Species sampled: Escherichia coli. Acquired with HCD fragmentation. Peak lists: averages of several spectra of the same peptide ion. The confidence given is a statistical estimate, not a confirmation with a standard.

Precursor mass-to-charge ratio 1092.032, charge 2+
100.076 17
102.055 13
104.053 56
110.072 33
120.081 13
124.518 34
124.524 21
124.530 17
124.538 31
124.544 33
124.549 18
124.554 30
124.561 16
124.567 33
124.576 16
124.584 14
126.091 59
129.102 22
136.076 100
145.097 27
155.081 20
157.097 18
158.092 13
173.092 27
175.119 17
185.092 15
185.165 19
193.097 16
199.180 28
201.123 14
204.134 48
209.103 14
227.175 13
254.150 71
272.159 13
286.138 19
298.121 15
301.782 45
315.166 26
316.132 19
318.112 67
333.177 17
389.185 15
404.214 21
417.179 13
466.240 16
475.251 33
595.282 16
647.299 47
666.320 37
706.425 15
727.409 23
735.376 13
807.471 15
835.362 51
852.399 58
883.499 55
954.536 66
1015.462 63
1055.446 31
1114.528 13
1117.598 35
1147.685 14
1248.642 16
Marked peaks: y2 +GK at 204.134 | y3 +E at 333.177 | y4 +A at 404.214 | y5 +A at 475.251 | y7 +GD at 647.299 | y9 +GM at 835.362 | y11 +GY at 1055.446 | b2 +AT at 173.092 | b3 +V at 272.159 | b7 at 706.425 | y1-H2O at 129.102 | y3-H2O at 315.166 | b2-H2O at 155.081 | b3-H2O at 254.150 | a2 at 145.097 | imm E at 102.055 | imm M at 104.053 | imm H at 110.072 | imm Y at 136.076
Proposed sequence: ATVILAHT(ph)IKGYGMGDAAEGK
P(correct): 0.98
Could also be: n/a
Chemical formula: C92H152N25O32PS | Explained intensity: 37% | Cleavages seen: 10 of 20 | Source protein: Pyruvate dehydrogenase E1 component (aceE, P0AFG8) | Position in protein: 384-404 | Organism: Escherichia coli